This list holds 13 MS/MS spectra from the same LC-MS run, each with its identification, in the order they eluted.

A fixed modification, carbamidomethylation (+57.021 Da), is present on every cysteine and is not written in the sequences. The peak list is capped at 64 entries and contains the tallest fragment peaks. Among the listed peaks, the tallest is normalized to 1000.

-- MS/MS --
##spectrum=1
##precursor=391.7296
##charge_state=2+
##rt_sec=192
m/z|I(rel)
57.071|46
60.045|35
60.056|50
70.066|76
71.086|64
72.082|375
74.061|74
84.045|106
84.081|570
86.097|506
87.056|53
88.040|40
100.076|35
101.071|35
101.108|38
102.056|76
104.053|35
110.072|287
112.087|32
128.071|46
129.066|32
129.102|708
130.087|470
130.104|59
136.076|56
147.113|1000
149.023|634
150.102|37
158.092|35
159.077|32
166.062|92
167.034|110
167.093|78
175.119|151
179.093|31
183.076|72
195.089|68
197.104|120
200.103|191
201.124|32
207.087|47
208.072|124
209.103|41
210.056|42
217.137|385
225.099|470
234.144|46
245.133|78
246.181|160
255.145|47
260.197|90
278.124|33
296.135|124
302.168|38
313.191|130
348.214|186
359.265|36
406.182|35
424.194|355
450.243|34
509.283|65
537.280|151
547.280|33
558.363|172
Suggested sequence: SHAQIVK (99%)
Elemental formula: C34H59N11O10
Assignments: 147.113: y1 | 129.102: y1-H2O | 84.081: imm K-NH3 | 86.097: imm L/I | 225.099: b2 | 130.087: y1-NH3 | 72.082: imm V | 424.194: b4 | 110.072: imm H | 200.103: internal-AQ | 348.214: y6^2 | 558.363: y5 | 246.181: y2 | 537.280: b5 | 296.135: b3 | 197.104: a2 | 84.045: imm Q-NH3 | 509.283: a5 | 130.104: y1-H2O M+1 | 207.087: b2-H2O | 209.103: internal-HA | 101.108: imm K | 359.265: y3 | 101.071: imm Q | 60.045: a1 | 406.182: b4-H2O | 450.243: internal-HAQI | 278.124: b3-H2O

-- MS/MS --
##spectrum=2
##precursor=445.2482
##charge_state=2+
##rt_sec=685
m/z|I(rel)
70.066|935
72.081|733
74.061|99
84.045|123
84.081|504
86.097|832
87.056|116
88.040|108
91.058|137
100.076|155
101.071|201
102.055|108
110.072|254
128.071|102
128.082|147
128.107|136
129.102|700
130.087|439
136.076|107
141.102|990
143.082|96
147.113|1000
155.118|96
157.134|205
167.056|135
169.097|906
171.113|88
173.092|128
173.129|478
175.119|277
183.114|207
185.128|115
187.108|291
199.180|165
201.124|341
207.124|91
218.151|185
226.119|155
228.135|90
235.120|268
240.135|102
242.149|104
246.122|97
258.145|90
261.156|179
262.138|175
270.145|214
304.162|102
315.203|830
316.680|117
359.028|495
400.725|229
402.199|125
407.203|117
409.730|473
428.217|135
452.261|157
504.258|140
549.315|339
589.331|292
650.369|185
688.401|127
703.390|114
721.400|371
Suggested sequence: APATPHPAK (99%)
Elemental formula: C40H64N12O11
Assignments: 147.113: y1 | 141.102: a2 | 70.066: imm P | 169.097: b2 | 315.203: y3 | 129.102: y1-H2O | 84.081: imm K-NH3 | 409.730: y8^2 | 130.087: y1-NH3 | 721.400: y7 | 201.124: y2-NH3 | 549.315: y5 | 235.120: internal-PH | 110.072: imm H | 400.725: y8-H2O^2 | 270.145: internal-PAT | 218.151: y2 | 650.369: y6 | 452.261: y4 | 504.258: internal-PATPH | 173.092: internal-AT | 407.203: internal-ATPH | 316.680: y6-H2O^2 | 703.390: y7-H2O | 240.135: b3 | 74.061: imm T | 207.124: internal-PH-CO

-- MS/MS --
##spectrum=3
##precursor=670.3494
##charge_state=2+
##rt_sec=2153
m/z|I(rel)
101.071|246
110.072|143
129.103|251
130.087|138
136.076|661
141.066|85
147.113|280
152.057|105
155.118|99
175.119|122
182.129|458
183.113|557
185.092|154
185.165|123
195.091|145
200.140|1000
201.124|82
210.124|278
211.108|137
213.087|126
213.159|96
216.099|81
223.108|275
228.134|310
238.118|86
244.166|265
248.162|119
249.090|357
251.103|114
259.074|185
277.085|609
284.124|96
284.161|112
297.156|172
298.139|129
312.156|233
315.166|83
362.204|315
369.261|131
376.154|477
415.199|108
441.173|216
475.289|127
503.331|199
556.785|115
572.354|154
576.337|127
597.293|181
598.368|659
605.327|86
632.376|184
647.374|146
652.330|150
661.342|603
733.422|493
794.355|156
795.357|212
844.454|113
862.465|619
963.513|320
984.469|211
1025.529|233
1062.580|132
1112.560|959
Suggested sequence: QVSYETESLRK (99%)
Elemental formula: C57H94N16O21
Assignments: 200.140: a2 | 1112.560: y9 | 136.076: imm Y | 862.465: y7 | 661.342: precursor-H2O^2 | 183.113: internal-SL-H2O | 733.422: y6 | 228.134: b2 | 147.113: y1 | 210.124: b2-H2O | 223.108: internal-SY-CO | 129.103: y1-H2O | 101.071: a1 | 1025.529: y8 | 503.331: y4 | 632.376: y5 | 597.293: b10^2 | 297.156: b3-H2O | 130.087: y1-NH3 | 211.108: b2-NH3 | 298.139: b3-NH3 | 556.785: y9^2 | 251.103: internal-SY | 844.454: y7-H2O | 315.166: b3 | 201.124: internal-SL
Probable second peptide in the scan: M(ox)EVTSQATINTK (2+), giving 248.162: y2 | 277.085: b2 | 362.204: y3 | 376.154: b3 | 475.289: y4 | 576.337: y5 | 647.374: y6 | 963.513: y9 | 1062.580: y10

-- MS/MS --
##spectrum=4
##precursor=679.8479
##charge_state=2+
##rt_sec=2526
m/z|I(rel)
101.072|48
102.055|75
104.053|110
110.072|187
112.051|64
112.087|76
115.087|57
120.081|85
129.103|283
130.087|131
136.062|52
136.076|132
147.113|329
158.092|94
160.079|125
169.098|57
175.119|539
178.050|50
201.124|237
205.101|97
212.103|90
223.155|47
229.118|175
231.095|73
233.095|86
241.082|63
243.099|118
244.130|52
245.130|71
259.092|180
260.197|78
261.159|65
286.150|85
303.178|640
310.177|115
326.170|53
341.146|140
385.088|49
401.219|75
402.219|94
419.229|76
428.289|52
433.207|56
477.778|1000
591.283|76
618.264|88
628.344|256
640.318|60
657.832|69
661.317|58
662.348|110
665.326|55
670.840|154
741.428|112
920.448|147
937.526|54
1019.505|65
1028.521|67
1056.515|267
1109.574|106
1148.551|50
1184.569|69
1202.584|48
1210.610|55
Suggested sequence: MTGDGRLPVEQR (99%)
Elemental formula: C55H95N19O19S
Assignments: 477.778: y8^2 | 303.178: y2 | 175.119: y1 | 1056.515: b10 | 628.344: y5 | 201.124: internal-VE-CO | 229.118: internal-VE | 670.840: precursor-H2O^2 | 741.428: y6 | 104.053: imm M | 1109.574: y10-NH3 | 205.101: a2 | 158.092: y1-NH3 | 618.264: b6 | 233.095: b2 | 286.150: y2-NH3 | 112.087: imm R-NH3 | 102.055: imm E | 1184.569: b11 | 1028.521: a10 | 1210.610: y11-NH3 | 937.526: y8-NH3 | 326.170: internal-PVE | 101.072: imm Q

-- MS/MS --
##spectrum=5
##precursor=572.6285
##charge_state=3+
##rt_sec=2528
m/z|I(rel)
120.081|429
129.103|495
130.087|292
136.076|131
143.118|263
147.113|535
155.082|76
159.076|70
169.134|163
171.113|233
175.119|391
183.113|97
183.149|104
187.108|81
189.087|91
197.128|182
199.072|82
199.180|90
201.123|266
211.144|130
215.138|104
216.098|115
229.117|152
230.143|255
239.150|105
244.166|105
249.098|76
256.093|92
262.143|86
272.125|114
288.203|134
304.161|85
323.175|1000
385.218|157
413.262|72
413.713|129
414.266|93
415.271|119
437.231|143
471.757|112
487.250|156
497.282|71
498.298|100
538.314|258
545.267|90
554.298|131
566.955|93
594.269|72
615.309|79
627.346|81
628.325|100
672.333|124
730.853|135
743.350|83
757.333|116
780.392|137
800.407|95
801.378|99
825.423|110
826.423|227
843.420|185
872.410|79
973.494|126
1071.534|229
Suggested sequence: VRELESELDGEQRR (99%)
Elemental formula: C69H118N24O27
Assignments: 323.175: y5^2 | 120.081: b2-NH3^2 | 175.119: y1 | 230.143: y3^2 | 1071.534: b9 | 843.420: b7 | 385.218: b3 | 437.231: y7^2 | 730.853: y12^2 | 239.150: b2-NH3 | 566.955: precursor-NH3^3 | 545.267: y9^2 | 743.350: y6-NH3 | 627.346: b5

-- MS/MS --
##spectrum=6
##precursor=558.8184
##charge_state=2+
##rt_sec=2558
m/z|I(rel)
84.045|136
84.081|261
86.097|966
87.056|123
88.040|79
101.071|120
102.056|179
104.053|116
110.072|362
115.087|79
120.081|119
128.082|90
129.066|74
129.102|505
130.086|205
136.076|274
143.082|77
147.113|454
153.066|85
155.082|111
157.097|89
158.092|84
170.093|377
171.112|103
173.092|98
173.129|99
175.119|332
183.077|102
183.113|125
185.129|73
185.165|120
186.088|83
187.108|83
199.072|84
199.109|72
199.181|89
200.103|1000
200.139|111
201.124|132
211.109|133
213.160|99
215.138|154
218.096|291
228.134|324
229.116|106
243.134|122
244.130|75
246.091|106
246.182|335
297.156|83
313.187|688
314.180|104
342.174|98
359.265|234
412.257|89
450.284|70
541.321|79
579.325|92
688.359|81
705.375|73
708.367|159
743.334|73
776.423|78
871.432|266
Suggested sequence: INLATVDDKK (90%)
Elemental formula: C48H85N13O17
Assignments: 86.097: imm L/I | 129.102: y1-H2O | 147.113: y1 | 228.134: b2 | 84.081: imm K-NH3 | 130.086: y1-NH3 | 211.109: b2-NH3 | 87.056: imm N | 200.139: a2 | 412.257: b4 | 688.359: y6-NH3 | 88.040: imm D | 776.423: y7 | 705.375: y6

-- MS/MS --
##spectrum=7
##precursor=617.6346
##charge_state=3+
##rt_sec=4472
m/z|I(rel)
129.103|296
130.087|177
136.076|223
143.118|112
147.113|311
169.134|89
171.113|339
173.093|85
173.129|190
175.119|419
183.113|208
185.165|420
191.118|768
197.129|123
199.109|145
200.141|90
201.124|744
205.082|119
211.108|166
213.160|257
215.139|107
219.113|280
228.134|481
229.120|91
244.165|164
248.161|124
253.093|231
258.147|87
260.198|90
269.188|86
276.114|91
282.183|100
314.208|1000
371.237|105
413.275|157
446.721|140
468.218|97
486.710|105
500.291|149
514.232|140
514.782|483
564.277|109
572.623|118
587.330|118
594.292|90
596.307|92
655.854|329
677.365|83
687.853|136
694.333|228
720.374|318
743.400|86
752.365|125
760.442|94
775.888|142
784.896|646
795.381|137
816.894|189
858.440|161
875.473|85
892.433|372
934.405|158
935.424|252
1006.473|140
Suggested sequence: AFEEHRQEFIELM(ox)R (99%)
Elemental formula: C81H123N23O25S
Assignments: 191.118: a2 | 784.896: y12-CH4SO^2 | 175.119: y1 | 655.854: y10-CH4SO^2 | 720.374: y11-CH4SO^2 | 219.113: b2 | 816.894: y12^2 | 514.232: b8^2 | 687.853: y10^2 | 752.365: y11^2 | 564.277: y4 | 371.237: y3-CH4SO | 677.365: y5

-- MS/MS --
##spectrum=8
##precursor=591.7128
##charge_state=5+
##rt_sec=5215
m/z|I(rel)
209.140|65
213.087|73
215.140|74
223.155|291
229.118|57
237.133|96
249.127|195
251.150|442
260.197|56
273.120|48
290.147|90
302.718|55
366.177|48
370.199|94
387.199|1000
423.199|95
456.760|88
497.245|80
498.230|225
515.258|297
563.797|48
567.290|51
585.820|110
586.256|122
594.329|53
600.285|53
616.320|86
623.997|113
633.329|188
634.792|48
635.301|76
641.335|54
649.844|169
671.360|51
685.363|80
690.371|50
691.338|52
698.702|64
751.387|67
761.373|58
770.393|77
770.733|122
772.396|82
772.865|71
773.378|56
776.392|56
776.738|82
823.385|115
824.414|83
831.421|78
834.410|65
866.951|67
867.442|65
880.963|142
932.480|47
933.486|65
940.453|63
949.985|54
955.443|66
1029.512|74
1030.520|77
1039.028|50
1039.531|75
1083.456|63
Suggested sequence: HLHIDKPDTLQPEHVHITASGLQPDR (99%)
Elemental formula: C129H204N40O40
Assignments: 387.199: y3 | 251.150: b2 | 515.258: y4 | 223.155: a2 | 498.230: y4-NH3 | 249.127: y4-H2O^2 | 633.329: b16^3 | 649.844: b11^2 | 880.963: b15^2 | 585.820: b10^2 | 237.133: internal-HV | 370.199: b3-H2O | 290.147: y2 | 616.320: b5 | 772.396: y7 | 497.245: y4-H2O | 685.363: y6 | 831.421: b14^2 | 1039.531: b9-H2O | 215.140: internal-TL | 213.087: internal-PD | 209.140: internal-HV-CO | 229.118: internal-ID | 776.392: b21^3 | 641.335: b11-NH3^2 | 600.285: internal-PEHVH | 366.177: internal-HID | 273.120: y2-NH3

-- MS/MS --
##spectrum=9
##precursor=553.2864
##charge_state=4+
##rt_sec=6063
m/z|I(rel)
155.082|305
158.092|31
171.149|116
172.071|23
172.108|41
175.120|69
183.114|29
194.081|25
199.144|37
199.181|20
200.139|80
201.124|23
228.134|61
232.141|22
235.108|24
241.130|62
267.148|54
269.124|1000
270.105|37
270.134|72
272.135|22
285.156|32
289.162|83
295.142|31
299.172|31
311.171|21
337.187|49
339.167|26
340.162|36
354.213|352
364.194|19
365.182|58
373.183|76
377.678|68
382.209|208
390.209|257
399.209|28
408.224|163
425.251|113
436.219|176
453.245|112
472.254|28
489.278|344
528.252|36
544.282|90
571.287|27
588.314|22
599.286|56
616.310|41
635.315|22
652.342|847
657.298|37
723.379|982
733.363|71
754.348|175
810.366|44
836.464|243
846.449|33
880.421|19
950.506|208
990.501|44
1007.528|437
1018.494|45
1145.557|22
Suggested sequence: VVTTFGSHLSSLNLPEEHSR (90%)
Elemental formula: C96H152N28O32
Assignments: 754.348: y6 | 171.149: a2 | 175.120: y1 | 377.678: y6^2 | 199.144: b2 | 657.298: y5 | 528.252: y4 | 158.092: y1-NH3 | 399.209: y3

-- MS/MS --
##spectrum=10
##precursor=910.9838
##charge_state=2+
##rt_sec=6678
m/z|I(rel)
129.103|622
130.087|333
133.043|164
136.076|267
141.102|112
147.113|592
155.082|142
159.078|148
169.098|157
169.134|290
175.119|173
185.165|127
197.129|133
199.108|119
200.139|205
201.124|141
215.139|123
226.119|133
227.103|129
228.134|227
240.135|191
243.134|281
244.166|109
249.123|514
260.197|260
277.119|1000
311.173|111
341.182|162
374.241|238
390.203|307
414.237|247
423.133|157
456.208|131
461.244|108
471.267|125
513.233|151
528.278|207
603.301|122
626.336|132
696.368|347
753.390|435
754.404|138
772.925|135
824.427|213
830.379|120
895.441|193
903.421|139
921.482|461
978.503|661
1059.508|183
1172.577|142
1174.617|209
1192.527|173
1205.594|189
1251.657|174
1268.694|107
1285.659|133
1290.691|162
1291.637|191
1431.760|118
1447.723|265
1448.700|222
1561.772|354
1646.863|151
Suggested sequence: FELYEGRPVNIENIK (99%)
Elemental formula: C83H129N21O25
Assignments: 277.119: b2 | 129.103: y1-H2O | 147.113: y1 | 249.123: a2 | 1561.772: b13 | 130.087: y1-NH3 | 390.203: b3 | 136.076: imm Y | 1447.723: b12 | 260.197: y2 | 374.241: y3 | 1205.594: b10 | 772.925: y13^2 | 626.336: y11-NH3^2 | 603.301: b10^2 | 1431.760: y12 | 311.173: internal-PVN | 1268.694: y11

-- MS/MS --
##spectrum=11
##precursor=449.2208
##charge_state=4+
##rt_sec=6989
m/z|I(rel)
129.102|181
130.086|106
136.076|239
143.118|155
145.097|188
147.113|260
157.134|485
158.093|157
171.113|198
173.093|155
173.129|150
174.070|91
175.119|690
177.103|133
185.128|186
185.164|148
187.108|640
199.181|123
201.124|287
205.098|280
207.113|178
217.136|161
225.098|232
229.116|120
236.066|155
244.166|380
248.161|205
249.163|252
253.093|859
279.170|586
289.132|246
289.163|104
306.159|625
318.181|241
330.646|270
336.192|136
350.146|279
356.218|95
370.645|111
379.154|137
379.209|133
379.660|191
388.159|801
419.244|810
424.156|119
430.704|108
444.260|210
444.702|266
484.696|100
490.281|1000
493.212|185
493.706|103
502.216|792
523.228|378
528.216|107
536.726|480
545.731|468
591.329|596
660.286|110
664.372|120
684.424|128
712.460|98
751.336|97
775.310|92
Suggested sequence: DHGNVHDLDSLTALMR (99%)
Elemental formula: C74H120N24O26S
Assignments: 490.281: y4 | 253.093: b2 | 419.244: y3 | 388.159: b7^2 | 502.216: b9^2 | 175.119: y1 | 306.159: y2 | 591.329: y5 | 157.134: internal-AL-CO | 536.726: b10-H2O^2 | 545.731: b10^2 | 523.228: b5 | 201.124: internal-SL | 330.646: b6^2 | 444.702: b8^2 | 289.132: y2-NH3 | 225.098: a2 | 145.097: internal-TA-CO | 185.128: internal-AL | 493.212: b9-H2O^2 | 158.093: y1-NH3 | 173.093: internal-TA | 173.129: internal-SL-CO | 379.154: b7-H2O^2 | 229.116: internal-DL | 424.156: b4 | 660.286: b6 | 493.706: b9-NH3^2 | 775.310: b7

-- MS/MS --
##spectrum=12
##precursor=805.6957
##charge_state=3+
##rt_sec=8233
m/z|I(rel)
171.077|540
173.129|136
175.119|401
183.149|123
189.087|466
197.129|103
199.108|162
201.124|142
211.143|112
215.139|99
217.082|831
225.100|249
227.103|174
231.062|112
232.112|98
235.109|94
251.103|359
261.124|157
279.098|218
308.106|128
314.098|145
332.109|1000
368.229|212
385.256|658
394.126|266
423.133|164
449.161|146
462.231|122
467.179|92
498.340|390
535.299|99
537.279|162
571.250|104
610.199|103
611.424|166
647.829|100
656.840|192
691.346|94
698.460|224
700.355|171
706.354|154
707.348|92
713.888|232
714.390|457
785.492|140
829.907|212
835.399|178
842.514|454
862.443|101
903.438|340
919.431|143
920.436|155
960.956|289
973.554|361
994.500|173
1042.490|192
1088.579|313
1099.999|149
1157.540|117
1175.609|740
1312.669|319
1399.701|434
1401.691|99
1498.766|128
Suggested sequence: TDDYDFCVSHSDMGSSILPLR (99%)
Elemental formula: C102H155N27O37S2
Assignments: 332.109: b3 | 217.082: b2 | 1175.609: y11 | 385.256: y3 | 189.087: a2 | 842.514: y8 | 1399.701: y13 | 175.119: y1 | 498.340: y4 | 973.554: y9 | 251.103: internal-DY-CO | 903.438: y16^2 | 1312.669: y12 | 1088.579: y10 | 960.956: y17^2 | 394.126: internal-DDY | 225.100: internal-SH | 698.460: y6 | 279.098: internal-DY | 829.907: y15^2 | 368.229: y3-NH3 | 1042.490: y18^2 | 656.840: y12^2 | 700.355: y13^2 | 611.424: y5 | 423.133: internal-DFC | 1099.999: y19^2 | 314.098: b3-H2O | 201.124: internal-SI | 785.492: y7 | 173.129: internal-SI-CO | 1498.766: y14 | 308.106: internal-FC | 183.149: internal-LP-CO | 211.143: internal-LP | 231.062: internal-DD | 610.199: b5 | 647.829: y12-H2O^2 | 691.346: y13-H2O^2

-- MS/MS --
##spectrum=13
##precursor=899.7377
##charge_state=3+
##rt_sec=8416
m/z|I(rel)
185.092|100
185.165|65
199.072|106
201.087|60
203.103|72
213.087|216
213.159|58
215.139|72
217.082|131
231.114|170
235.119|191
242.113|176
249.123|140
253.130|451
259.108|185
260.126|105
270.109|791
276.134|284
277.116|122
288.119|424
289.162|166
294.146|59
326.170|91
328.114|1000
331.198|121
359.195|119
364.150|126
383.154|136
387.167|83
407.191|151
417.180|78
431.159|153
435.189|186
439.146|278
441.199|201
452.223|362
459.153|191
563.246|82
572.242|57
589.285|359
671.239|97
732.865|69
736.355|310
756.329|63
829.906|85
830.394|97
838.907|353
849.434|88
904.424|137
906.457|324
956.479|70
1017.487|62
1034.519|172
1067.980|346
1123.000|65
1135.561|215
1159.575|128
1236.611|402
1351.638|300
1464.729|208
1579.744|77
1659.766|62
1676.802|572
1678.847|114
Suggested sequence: ASEFQPDDMPDLDTTQGLFHYNR (99%)
Elemental formula: C117H169N31O41S
Assignments: 328.114: internal-PDD | 270.109: b3-H2O | 1676.802: y14 | 288.119: b3 | 1236.611: y10 | 452.223: y3 | 589.285: y4 | 838.907: y14^2 | 1067.980: y18^2 | 906.457: y7 | 736.355: y5 | 1351.638: y11 | 276.134: internal-FQ | 213.087: internal-PD | 1135.561: y9 | 1464.729: y12 | 441.199: internal-PDLD | 459.153: internal-PDDM | 435.189: b4 | 259.108: internal-EF-H2O | 1034.519: y8 | 289.162: y2 | 407.191: a4 | 249.123: internal-EF-CO | 904.424: y15^2 | 217.082: internal-SE | 364.150: internal-SEF | 277.116: internal-EF | 199.072: internal-SE-H2O | 260.126: a3 | 185.092: internal-PD-CO | 830.394: y14-NH3^2 | 326.170: internal-PDL | 849.434: y6 | 829.906: y14-H2O^2 | 563.246: b5 | 417.180: b4-H2O | 1579.744: y13 | 203.103: internal-TT | 732.865: y12^2 | 1123.000: y19-H2O^2 | 1017.487: y8-NH3 | 1659.766: y14-NH3

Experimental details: The study's record names Caenorhabditis elegans and Homo sapiens. enzyme=trypsin. Fragmentation by HCD; spectra measured on Q Exactive HF.